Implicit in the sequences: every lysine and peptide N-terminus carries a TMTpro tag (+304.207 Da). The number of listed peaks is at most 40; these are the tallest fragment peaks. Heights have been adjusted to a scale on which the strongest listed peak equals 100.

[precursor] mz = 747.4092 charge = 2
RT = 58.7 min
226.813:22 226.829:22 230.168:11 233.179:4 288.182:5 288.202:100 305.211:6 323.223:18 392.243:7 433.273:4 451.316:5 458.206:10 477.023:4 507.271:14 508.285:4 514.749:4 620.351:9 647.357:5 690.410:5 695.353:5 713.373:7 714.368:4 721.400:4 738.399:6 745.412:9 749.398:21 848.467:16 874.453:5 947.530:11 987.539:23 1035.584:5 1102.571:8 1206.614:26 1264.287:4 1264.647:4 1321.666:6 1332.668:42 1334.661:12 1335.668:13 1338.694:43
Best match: SDIEVVSGDIR
Conf.: almost certain, 99%
Modified residues: only the fixed ones
Calculated monoisotopic mass: 1492.8058 Da
Precursor error: -1.3 ppm
Intensity explained: 50%
Cleavages seen: 7 of 10
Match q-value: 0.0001
Source protein: Probable UDP-glucose 4-epimerase (Bd1678, Q6MMF5)
Protein positions: 51-61
Precursor neutral mass: 1492.804 Da
Stretches of unproven order: S7-D9, I10-R11
Peaks accounted for: 288.202 is y2 | 305.211 is tag ion | 392.243 is b1 | 507.271 is b2 | 620.351 is b3 | 721.400 is a4 | 738.399 is parent-H2O^2 | 745.412 is y7 | 749.398 is b4 | 848.467 is b5 | 874.453 is y8 | 947.530 is b6 | 987.539 is y9 | 1102.571 is y10 | 1206.614 is b9

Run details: Sample species: Bdellovibrio bacteriovorus HD100. Experimental condition: strain: HD100 and K-12 MG1655; material: cell pellet; genotype: wild type; medium: Ca/HEPES buffer. Proteins were subjected to digestion with trypsin. Instrument used: Orbitrap Fusion Lumos.